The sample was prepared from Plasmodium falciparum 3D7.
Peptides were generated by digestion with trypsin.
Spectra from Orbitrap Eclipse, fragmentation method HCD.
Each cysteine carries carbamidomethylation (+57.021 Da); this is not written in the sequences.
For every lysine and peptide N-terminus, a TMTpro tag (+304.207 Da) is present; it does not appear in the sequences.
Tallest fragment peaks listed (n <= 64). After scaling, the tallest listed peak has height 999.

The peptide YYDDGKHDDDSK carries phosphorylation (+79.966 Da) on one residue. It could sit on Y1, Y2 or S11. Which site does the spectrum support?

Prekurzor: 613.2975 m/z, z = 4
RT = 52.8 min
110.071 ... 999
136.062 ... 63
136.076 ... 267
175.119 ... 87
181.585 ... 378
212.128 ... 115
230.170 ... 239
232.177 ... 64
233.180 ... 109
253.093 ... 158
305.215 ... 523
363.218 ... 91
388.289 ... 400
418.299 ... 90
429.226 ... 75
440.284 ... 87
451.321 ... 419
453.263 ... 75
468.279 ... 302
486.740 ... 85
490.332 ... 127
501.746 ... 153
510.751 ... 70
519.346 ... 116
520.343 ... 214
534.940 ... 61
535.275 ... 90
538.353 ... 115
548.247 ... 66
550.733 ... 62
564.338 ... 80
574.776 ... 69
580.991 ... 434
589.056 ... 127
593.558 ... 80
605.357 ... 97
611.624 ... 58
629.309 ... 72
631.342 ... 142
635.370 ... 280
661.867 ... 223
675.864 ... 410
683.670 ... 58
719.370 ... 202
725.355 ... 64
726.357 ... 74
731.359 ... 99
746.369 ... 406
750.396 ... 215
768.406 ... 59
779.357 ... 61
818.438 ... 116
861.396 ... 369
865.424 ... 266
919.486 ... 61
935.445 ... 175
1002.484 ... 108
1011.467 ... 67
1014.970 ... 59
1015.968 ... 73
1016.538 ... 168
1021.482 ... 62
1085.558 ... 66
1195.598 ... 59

It is on S11, making the peptide YYDDGKHDDDS(+79.97)K. Localization to S11 is in line with b6(2+) at 675.864, b3 at 746.369 and b4 at 861.396; localization to Y2 is not. S11 fits b6(2+) at 675.864, b3 at 746.369 and b4 at 861.396; the alternative, Y1, fails to.

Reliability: 99%
Annotation:
immonium H 110.071
cleaved tag 305.215
y1 451.321
b6(2+) 675.864
b3 746.369
b4 861.396
b1 468.279
y3-H3PO4 635.370
immonium Y 136.076
y5-H3PO4 865.424
y4-H3PO4 750.396
y2-H3PO4 520.343
internal-HD 253.093
y6-H3PO4(2+) 501.746
b2 631.342
internal-GK 490.332
y6-H3PO4 1002.484
internal-DGK 605.357
b8(3+) 13C 535.275
a1 440.284
y6(2+) 550.733
b8(3+) 534.940
b10(3+) 611.624